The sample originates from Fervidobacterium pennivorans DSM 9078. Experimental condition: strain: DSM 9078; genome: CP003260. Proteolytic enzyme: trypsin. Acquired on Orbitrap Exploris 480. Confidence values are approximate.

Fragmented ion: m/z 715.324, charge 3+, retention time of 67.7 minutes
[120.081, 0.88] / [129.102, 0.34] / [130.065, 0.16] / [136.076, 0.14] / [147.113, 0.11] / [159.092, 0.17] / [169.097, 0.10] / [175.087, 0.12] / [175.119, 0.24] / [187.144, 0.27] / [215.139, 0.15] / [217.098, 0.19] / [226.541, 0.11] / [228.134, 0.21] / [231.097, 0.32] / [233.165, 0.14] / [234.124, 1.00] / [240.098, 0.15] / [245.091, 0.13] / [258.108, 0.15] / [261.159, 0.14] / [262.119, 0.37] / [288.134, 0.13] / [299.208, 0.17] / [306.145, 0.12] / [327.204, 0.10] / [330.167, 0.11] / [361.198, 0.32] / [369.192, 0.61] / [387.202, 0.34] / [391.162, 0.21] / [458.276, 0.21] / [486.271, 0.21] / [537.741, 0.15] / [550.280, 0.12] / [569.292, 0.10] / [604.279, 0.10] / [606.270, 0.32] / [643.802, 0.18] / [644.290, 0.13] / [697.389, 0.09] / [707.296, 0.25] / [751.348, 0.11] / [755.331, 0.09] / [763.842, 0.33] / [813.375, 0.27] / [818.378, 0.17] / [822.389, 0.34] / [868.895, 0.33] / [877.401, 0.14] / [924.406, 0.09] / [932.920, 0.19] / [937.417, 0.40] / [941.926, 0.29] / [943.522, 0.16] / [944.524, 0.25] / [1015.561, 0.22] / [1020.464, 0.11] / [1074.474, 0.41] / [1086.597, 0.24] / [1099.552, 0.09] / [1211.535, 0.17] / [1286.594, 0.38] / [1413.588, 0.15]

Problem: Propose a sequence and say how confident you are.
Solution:
#1 NFEQVLSDHHDAFNEWR: 99%

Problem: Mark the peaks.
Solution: y_1 +R at 175.119, y_2 +W at 361.198, y_4 +NE at 604.279, y_5 +F at 751.348, y_6 +A at 822.389, y_7 +D at 937.417, y_8 +H at 1074.474, y_8++ at 537.741, y_9 +H at 1211.535, y_9++ at 606.270, y_11 +SD at 1413.588, y_11++ at 707.296, y_12++ +L at 763.842, y_13++ +V at 813.375, y_14++ +Q at 877.401, y_15++ +E at 941.926, b_2 +NF at 262.119, b_3 +E at 391.162, y_12-NH3++ at 755.331, y_14-NH3++ at 868.895, y_15-H2O++ at 932.920, b_2-NH3 at 245.091, a_2 at 234.124, QV internal at 228.134, EQ-H2O internal at 240.098, EQ internal at 258.108, imm(F) at 120.081, imm(W) at 159.092

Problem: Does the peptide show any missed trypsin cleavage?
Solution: Count: 0.

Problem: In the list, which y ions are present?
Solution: y1, y2, y4, y5, y6, y7, y8, y9, y11, y12, y13, y14 and y15.

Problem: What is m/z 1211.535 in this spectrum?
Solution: That's y_9 at m/z 1211.535, in other words the last 9 residues (HHDAFNEWR), charge 1+.